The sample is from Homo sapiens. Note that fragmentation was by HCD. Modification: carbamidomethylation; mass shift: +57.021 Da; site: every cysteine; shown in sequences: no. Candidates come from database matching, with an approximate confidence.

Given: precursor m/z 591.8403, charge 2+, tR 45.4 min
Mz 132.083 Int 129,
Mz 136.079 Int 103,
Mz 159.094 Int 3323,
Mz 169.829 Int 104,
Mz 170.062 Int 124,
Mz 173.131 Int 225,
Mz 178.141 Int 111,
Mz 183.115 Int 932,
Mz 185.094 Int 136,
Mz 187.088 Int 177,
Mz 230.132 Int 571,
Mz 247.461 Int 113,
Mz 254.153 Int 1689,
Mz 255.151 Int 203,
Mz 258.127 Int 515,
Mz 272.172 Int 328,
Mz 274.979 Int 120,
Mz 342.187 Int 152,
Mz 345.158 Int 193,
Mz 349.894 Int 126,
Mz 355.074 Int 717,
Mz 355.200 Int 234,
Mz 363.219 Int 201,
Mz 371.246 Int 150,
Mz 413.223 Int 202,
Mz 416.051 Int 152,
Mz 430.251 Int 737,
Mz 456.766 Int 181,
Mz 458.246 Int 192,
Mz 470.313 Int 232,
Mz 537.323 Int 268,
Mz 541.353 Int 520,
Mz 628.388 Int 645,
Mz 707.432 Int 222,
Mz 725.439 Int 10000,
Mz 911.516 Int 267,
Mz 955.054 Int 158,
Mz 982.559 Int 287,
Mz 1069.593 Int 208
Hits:
#1 LSAWPSAVVPR: 99%
PTMs: none; Share of listed intensity explained: 88%; Order not fixed by the main ion series: A3-W4, P10-R11
Peaks accounted for: y7 at 725.439, W immonium at 159.094, b3-H2O at 254.153, b2-H2O at 183.115, a4 at 430.251, y6 at 628.388, int(AW-CO) at 230.132, y5 at 541.353, int(AW) at 258.127, y2 at 272.172, y9 at 982.559, b9 at 911.516, int(PSAV) at 355.200, y4 at 470.313, a2 at 173.131, y7-H2O at 707.432, y10 at 1069.593, y2-NH3 at 255.151, y7^2+ at 363.219, int(SAW) at 345.158, b4 at 458.246, y3 at 371.246, int(PS) at 185.094